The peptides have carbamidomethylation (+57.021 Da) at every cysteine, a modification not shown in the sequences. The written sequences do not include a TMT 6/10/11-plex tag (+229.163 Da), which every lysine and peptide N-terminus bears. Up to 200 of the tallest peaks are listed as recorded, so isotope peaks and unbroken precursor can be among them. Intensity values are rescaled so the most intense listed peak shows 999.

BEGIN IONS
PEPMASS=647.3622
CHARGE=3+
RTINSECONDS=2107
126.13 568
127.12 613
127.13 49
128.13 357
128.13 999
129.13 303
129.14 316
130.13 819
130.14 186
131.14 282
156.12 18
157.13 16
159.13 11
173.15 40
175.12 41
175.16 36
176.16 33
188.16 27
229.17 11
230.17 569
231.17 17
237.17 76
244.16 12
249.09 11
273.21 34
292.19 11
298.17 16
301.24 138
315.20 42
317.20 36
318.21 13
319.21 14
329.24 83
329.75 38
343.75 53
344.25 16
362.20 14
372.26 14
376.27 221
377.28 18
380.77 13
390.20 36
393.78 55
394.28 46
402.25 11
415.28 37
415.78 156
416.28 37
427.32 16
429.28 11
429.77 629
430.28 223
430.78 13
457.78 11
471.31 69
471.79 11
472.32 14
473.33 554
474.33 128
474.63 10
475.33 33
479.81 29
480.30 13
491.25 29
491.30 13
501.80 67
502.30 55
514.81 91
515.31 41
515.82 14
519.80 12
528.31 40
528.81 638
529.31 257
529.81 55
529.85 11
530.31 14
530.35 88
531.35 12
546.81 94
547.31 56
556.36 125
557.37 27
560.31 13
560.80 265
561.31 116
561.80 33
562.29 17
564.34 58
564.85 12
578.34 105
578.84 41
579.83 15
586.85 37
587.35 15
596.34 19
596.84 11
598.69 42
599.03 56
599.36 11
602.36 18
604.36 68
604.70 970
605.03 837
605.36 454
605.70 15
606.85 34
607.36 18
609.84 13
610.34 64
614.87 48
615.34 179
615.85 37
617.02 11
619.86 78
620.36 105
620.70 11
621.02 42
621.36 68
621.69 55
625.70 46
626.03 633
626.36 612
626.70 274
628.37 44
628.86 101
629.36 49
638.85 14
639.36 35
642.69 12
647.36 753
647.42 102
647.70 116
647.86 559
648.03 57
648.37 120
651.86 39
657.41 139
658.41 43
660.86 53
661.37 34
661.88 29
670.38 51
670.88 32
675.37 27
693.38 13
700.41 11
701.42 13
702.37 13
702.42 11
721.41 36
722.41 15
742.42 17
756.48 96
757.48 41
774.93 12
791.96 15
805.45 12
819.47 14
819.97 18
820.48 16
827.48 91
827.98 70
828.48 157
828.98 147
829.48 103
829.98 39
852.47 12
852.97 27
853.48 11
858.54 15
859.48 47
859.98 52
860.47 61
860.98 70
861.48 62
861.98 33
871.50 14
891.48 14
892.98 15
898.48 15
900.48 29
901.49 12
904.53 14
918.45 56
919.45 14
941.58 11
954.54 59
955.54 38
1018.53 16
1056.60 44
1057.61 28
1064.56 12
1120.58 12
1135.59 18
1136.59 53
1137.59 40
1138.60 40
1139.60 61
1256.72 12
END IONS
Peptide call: VKGDM[Oxidation]DVTM[Oxidation]PK
Estimated probability: 99%
Alternatives: nothing close
PTMs: oxidation on M5 and oxidation on M9
Elemental formula: C75[13C]12H149N16[15N]3O25S2
Monoisotopic mass: 1939.0727 Da
Precursor mass error: -4.1 ppm
Matched intensity: 56%
Source protein: AHNAK nucleoprotein (Ahnak, E9Q616)
Taxon: Mus musculus
Measured neutral mass: 1939.065 Da
Assignments: 376.27 is y1 | 473.33 is y2 | 237.17 is y2²⁺ | 620.36 is y3 | 721.41 is y4 | 329.24 is b1 | 343.75 is b2²⁺ | 372.26 is b3²⁺ | 858.54 is b4 | 429.77 is b4²⁺ | 560.80 is b6²⁺ | 610.34 is b7²⁺ | 660.86 is b8²⁺ | 556.36 is y3-CH4SO | 657.41 is y4-CH4SO | 756.48 is y5-CH4SO | 871.50 is y6-CH4SO | 941.58 is b5-CH4SO | 1056.60 is b6-CH4SO | 1256.72 is b8-CH4SO | 651.86 is b8-H2O²⁺ | 301.24 is a1 | 626.03 is parent-CH4SO³⁺ | 647.36 is parent³⁺ | 530.31 is int. KGD | 230.17 is intact tag | 126.13 is reporter ion | 127.12 is reporter ion | 127.13 is reporter ion | 128.13 is reporter ion | 128.13 is reporter ion | 129.13 is reporter ion | 129.14 is reporter ion | 130.13 is reporter ion | 130.14 is reporter ion | 131.14 is reporter ion | 231.17 is intact tag+i | 344.25 is b2²⁺+i | 377.28 is y1+i | 430.28 is b4²⁺+i | 430.78 is b4²⁺+2i | 474.33 is y2+i | 475.33 is y2+2i | 557.37 is y3-CH4SO+i | 561.31 is b6²⁺+i | 561.80 is b6²⁺+2i | 626.36 is parent-CH4SO³⁺+i | 626.70 is parent-CH4SO³⁺+2i | 647.70 is parent³⁺+i | 648.03 is parent³⁺+2i | 648.37 is parent³⁺+3i | 658.41 is y4-CH4SO+i | 722.41 is y4+i | 757.48 is y5-CH4SO+i | 1057.61 is b6-CH4SO+i

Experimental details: The material is from Mus musculus. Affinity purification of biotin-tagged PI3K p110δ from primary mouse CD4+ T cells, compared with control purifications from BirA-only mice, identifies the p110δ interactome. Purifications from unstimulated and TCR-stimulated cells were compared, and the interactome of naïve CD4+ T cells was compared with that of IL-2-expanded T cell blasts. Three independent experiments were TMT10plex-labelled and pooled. Conditions of this sample: material: CD4+ T cell blasts; extract: streptavidin affinity purification; mixed: p110δ-AviTag vs control pull-down, unstimulated vs TCR-stimulated. Proteins were cut into peptides with trypsin. Instrument: Q Exactive Plus (fragmentation by HCD).